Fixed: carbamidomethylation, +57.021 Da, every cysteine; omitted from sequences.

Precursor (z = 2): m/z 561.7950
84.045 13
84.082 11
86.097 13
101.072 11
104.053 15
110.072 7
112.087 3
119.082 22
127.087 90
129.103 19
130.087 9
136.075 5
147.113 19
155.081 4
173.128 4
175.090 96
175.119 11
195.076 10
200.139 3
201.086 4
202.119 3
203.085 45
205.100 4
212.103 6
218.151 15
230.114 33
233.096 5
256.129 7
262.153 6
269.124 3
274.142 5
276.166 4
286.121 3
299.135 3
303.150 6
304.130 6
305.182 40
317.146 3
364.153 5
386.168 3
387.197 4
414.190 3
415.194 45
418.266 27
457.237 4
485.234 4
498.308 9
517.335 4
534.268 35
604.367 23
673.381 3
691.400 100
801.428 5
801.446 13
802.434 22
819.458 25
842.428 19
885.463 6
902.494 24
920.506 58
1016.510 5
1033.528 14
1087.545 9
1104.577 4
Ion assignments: y7 691.400, a2 175.090, y9 920.506, b2 203.085, y3 305.182, internal TQ 230.114, y4 418.266, y8 819.458, y9-H2O 902.494, y6 604.367, y8-NH3 802.434, y1 147.113, y1-H2O 129.103, y2 218.151, imm. M 104.053, y10-H2O 1033.528, y8-H2O 801.446, imm. L/I 86.097, imm. Q-NH3 84.045, imm. Q 101.072, imm. K-NH3 84.082, y1-NH3 130.087, internal SSV-H2O 256.129, internal TQ-H2O 212.103, b3 304.130, internal MT 233.096, internal SSV 274.142, y5 517.335, internal MT-CO 205.100, b3-H2O 286.121, internal TQS 317.146, internal TQS-H2O 299.135, y2-H2O 200.139, internal TQ-CO 202.119
Candidate: AMTQSSVLSAK (prob. 0.99)
Modified residues: none
Chemical formula: C46H83N13O17S
Theoretical neutral mass: 1121.5751 Da
Mass error: +0.3 ppm
Explained intensity: 67%
From protein: Multifunctional cyclase-dehydratase-3-O-methyl transferase TcmN (tcmN1, A0ABY3YTA2)
Observed mass: 1121.575 Da

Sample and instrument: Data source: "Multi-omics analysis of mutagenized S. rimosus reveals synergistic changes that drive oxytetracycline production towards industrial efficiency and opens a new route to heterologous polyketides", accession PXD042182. Source organism: Streptomyces rimosus subsp. rimosus. Experimental condition: material: cells. Proteins were cut into peptides with trypsin. Measured on Q Exactive HF. Fragment m/z values are singly charged equivalents where a charge could be assigned, and as recorded otherwise.